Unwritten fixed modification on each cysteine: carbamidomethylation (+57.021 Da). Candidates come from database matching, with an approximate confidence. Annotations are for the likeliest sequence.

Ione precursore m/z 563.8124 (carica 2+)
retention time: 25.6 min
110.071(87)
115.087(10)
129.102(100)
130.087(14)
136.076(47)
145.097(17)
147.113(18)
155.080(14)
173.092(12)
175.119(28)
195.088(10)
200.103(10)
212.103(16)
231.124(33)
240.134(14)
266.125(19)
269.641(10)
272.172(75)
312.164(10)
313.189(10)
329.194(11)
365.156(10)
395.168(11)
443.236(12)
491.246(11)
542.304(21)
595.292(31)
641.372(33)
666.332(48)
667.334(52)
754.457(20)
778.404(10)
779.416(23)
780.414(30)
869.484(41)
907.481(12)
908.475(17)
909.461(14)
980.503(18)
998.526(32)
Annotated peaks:
175.119  y1
329.194  y3
443.236  y4
542.304  y5
641.372  y6
754.457  y7
869.484  y8
998.526  y9
312.164  y3-NH3
240.134  b2-H2O
313.189  int(VVN)
Best match: KEDIVVNPGR
Estimated probability: 0.99
Competing matches: n/a
PTMs: none
Precursor error: -3.5 ppm
Cleavages seen: 8 of 9
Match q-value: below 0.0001
Protein match: Receptor-type tyrosine-protein phosphatase zeta (PTPRZ1, G1T4Z5)
Position in protein: 415-424
Taxon: Oryctolagus cuniculus
Neutral mass: 1125.610 Da

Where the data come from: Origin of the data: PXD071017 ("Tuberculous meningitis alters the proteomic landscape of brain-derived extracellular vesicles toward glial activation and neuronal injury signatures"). Sample source (organism): Oryctolagus cuniculus. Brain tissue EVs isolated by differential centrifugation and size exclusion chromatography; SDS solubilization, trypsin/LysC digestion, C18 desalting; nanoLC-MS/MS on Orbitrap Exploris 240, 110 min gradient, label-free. The sample: material: brain-derived extracellular vesicles. The sample was digested using trypsin. Recorded on Orbitrap Exploris 240.